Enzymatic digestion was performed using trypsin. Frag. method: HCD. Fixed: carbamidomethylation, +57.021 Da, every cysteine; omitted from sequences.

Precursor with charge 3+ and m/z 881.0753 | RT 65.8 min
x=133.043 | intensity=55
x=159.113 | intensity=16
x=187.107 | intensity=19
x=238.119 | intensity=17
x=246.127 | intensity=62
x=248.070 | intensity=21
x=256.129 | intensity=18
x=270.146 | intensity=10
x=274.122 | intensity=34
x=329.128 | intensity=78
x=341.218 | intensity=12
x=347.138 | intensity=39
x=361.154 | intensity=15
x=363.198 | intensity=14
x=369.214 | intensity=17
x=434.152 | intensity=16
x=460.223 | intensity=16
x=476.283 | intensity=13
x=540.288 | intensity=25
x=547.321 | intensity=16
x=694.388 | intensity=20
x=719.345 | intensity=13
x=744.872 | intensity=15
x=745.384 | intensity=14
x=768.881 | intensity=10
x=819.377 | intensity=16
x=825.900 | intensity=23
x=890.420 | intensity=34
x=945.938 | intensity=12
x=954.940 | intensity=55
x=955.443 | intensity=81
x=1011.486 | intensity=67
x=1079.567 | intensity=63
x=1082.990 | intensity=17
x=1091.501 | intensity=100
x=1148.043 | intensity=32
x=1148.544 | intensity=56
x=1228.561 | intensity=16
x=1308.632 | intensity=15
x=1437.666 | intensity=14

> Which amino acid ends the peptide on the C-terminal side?
The residue is arginine (R).

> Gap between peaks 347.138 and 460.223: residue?
Peak-to-peak difference 113.085; matches leucine or isoleucine (L/I), residue mass 113.084.

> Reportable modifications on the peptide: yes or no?
No.

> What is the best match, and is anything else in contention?
- VSCLCLEENVENDPCKFALTSR | 99%

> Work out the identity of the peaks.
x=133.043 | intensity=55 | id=imm. C(cam)
x=159.113 | intensity=16 | id=a2
x=187.107 | intensity=19 | id=b2
x=238.119 | intensity=17 | id=unassigned
x=246.127 | intensity=62 | id=internal CL-28
x=248.070 | intensity=21 | id=internal SC
x=256.129 | intensity=18 | id=unassigned
x=270.146 | intensity=10 | id=unassigned
x=274.122 | intensity=34 | id=internal CL
x=329.128 | intensity=78 | id=b3-18
x=341.218 | intensity=12 | id=unassigned
x=347.138 | intensity=39 | id=b3
x=361.154 | intensity=15 | id=internal SCL
x=363.198 | intensity=14 | id=y3
x=369.214 | intensity=17 | id=unassigned
x=434.152 | intensity=16 | id=internal CLC
x=460.223 | intensity=16 | id=b4
x=476.283 | intensity=13 | id=y4
x=540.288 | intensity=25 | id=y9(2+)
x=547.321 | intensity=16 | id=y5
x=694.388 | intensity=20 | id=y6
x=719.345 | intensity=13 | id=y12(2+)
x=744.872 | intensity=15 | id=unassigned
x=745.384 | intensity=14 | id=unassigned
x=768.881 | intensity=10 | id=y13(2+)
x=819.377 | intensity=16 | id=unassigned
x=825.900 | intensity=23 | id=y14(2+)
x=890.420 | intensity=34 | id=y15(2+)
x=945.938 | intensity=12 | id=y16-18(2+)
x=954.940 | intensity=55 | id=y16(2+)
x=955.443 | intensity=81 | id=y16(2+) isotope
x=1011.486 | intensity=67 | id=y17(2+)
x=1079.567 | intensity=63 | id=y9
x=1082.990 | intensity=17 | id=y18-17(2+)
x=1091.501 | intensity=100 | id=y18(2+)
x=1148.043 | intensity=32 | id=y19(2+)
x=1148.544 | intensity=56 | id=y19(2+) isotope
x=1228.561 | intensity=16 | id=unassigned
x=1308.632 | intensity=15 | id=y11
x=1437.666 | intensity=14 | id=unassigned

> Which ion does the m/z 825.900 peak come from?
That peak, m/z 825.900, is y14(2+): the last 14 residues (NVENDPCKFALTSR), charge 2+.